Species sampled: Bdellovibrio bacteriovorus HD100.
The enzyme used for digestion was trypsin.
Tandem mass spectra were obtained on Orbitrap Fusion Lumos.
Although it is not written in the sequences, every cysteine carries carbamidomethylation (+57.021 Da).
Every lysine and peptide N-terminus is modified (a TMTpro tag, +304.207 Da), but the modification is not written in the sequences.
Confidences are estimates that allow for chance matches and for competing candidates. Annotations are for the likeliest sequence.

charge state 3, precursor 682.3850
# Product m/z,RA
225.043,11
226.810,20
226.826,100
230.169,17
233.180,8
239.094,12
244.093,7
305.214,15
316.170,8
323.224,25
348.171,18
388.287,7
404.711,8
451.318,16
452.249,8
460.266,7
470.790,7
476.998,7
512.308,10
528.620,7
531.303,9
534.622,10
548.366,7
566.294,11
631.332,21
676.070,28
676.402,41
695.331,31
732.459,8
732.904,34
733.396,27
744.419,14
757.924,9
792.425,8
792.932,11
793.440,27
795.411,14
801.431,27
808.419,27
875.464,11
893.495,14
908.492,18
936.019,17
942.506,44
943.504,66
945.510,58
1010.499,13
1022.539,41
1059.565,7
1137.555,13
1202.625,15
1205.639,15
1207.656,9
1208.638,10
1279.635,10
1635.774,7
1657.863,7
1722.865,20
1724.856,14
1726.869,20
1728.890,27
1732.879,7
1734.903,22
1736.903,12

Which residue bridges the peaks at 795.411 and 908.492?
Spacing 113.081 -> leucine or isoleucine (L/I), residue mass 113.084.

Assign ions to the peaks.
  305.214 tag ion
  460.266 y3
  512.308 b4^2+
  531.303 y4
  676.402 b7^2+
  757.924 b8^2+
  793.440 b9^2+
  795.411 y6
  908.492 y7
  936.019 b11^2+
  1022.539 y8
  1137.555 y9

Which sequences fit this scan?
GNKDNLTYAWVR (confident, 99%)

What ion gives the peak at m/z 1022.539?
That's y8 at m/z 1022.539, in other words the last 8 residues (NLTYAWVR), charge 1+.